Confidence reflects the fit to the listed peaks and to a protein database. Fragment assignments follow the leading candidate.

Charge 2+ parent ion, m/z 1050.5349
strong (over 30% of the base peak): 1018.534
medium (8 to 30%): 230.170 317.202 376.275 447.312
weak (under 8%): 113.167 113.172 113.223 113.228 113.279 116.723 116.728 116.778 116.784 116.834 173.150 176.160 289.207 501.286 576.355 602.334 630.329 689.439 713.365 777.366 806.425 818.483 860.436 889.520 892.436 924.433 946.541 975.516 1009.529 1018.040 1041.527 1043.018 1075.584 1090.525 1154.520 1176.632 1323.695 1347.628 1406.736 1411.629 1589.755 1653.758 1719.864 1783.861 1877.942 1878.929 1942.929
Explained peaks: 376.275 (y1 +K[TMT6plex]), 447.312 (y2 +A), 576.355 (y3 +E), 689.439 (y4 +I), 818.483 (y5 +E), 889.520 (y6 +A), 946.541 (y7 +G), 1075.584 (y8 +E), 1176.632 (y9 +T), 1323.695 (y10 +F), 1783.861 (y14), 892.436 (y14++), 317.202 (b1 +[TMT6plex]-S), 501.286 (b3 +PS), 630.329 (b4 +E), 777.366 (b5 +M[Oxidation]), 924.433 (b6 +F), 1154.520 (b8 +TE), 1411.629 (b11 +GAE), 1653.758 (b13 +IE), 1406.736 (y11-CH4SO), 1719.864 (y14-CH4SO), 860.436 (y14-CH4SO++), 713.365 (b5-CH4SO), 1090.525 (b8-CH4SO), 1347.628 (b11-CH4SO), 1589.755 (b13-CH4SO), 289.207 (a1), 602.334 (a4), 1018.534 (parent-CH4SO++), 1041.527 (parent-H2O++), 230.170 (cleaved tag)
Sequence: [TMT6plex]-SPSEM[Oxidation]FTEGAEIEAK[TMT6plex]
Estimated confidence: secure
Other candidates: n/a
Mods: a TMT 6/10/11-plex tag on the N-terminus, oxidation on M5 and a TMT 6/10/11-plex tag on K15; Calculated mass: 2099.0498 Da; Intensity explained: 85%; Bond coverage: 13 of 14; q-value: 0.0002; Order taken from the database: P2-S3

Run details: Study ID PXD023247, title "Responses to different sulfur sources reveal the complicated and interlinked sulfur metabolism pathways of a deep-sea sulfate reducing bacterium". Organism(s): Oceanidesulfovibrio marinus. Conditions of this sample: run type: fraction series; strain: CS1; material: cells. Protease for the digest: trypsin. Tandem mass spectra were obtained on Q Exactive Plus by means of HCD fragmentation.